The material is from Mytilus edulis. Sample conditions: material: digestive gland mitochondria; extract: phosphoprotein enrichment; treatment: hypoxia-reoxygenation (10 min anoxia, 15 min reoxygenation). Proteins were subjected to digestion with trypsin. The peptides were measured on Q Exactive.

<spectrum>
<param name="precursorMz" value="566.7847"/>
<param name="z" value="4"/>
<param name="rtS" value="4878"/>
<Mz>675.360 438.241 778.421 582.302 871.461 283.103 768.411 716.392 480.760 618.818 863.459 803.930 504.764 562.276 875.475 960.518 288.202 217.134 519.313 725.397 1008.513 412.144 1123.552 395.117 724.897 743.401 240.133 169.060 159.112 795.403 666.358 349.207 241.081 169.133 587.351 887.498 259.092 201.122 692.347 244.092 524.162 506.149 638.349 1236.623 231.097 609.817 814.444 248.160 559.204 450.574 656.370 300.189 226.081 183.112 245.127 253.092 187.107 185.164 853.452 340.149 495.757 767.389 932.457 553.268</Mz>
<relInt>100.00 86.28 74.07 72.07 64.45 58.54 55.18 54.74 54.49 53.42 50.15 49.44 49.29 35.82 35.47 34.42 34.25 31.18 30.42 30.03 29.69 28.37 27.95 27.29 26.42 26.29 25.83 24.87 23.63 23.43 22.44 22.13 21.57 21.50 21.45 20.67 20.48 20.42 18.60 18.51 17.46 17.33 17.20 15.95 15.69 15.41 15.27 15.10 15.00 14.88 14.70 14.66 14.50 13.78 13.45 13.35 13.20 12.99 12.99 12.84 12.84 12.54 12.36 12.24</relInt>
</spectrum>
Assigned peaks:
248.160,y2 +TK
349.207,y3 +T
519.313,y5 +GL
656.370,y6 +H
743.401,y7 +S
814.444,y8 +A
871.461,y9 +G
1008.513,y10 +H
504.764,y10²⁺
1123.552,y11 +D
562.276,y11²⁺
1236.623,y12 +L
618.818,y12²⁺
675.360,y13²⁺ +L
450.574,y13³⁺
724.897,y14²⁺ +V
768.411,y15²⁺ +S
803.930,y16²⁺ +A
559.204,b5
725.397,y7-H2O
495.757,y10-H2O²⁺
553.268,y11-H2O²⁺
609.817,y12-H2O²⁺
666.358,y13-H2O²⁺
169.060,b2-H2O
283.103,b3-H2O
412.144,b4-H2O
159.112,int SV-CO
187.107,int SV
226.081,int NE-H2O
231.097,int EE-CO
241.081,int EE-H2O
244.092,int NE
253.092,int DH
259.092,int EE
300.189,int SVL
Peptide: EGNEEVASVLLDHGASHGLTTK, probability 99%
PTMs: none
Precursor error: +0.7 ppm
Share of listed intensity explained: 55%
Bond coverage: 15 of 21
Neutral mass: 2263.110 Da
Order not fixed by the main ion series: E1-E5, G18-L19, T21-K22